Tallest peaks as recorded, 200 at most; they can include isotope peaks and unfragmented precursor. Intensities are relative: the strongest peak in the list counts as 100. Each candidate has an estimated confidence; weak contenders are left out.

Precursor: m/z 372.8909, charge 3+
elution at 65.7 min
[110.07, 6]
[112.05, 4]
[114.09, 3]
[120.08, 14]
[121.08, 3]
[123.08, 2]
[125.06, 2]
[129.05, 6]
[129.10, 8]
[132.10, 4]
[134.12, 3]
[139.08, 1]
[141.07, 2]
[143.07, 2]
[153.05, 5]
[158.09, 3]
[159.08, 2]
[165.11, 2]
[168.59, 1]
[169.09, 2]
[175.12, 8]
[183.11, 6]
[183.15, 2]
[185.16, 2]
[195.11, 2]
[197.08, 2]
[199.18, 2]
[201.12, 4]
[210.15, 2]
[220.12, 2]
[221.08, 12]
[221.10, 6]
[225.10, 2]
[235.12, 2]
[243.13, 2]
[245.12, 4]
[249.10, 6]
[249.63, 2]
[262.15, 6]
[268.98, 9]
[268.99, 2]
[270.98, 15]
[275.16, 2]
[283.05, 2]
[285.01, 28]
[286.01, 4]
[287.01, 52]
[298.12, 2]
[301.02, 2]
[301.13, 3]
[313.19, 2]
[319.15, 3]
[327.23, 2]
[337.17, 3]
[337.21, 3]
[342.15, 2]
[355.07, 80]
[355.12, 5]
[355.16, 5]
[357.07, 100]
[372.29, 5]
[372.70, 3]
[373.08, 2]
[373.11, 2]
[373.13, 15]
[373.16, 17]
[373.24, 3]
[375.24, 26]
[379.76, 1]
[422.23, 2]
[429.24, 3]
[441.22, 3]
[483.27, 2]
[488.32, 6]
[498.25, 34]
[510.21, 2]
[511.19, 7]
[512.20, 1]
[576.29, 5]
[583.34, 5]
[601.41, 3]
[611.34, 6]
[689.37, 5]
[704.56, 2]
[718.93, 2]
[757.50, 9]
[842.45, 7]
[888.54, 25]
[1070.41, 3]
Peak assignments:
175.12: y1
262.15: y2
375.24: y3
488.32: y4
601.41: y5
757.50: y6
888.54: y7
158.09: y1-17
245.12: y2-17
342.15: b3-18
498.25: b4-18
249.63: b4-18^2+
611.34: b5-18
201.12: a2
Peptide: EVMRILISR
P(correct): 0.99
Modifications: none
Formula: C48H89N15O13S
Calculated monoisotopic mass: 1115.6485 Da
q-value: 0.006
Taxon: Homo sapiens
Order not shown by the fragments: E1-V2

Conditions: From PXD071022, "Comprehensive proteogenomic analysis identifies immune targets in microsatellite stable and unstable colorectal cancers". Sample species: Homo sapiens. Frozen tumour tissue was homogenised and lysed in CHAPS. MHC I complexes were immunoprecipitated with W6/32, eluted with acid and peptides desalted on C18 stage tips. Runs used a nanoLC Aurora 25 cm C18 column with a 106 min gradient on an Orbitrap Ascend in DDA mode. The sample: material: primary tumor tissue (colon); clinical group: colorectal adenocarcinoma; extract: HLA class I peptides (W6/32 immunoprecipitation). The workflow contained no protease digestion step. Spectrometer: Orbitrap Ascend.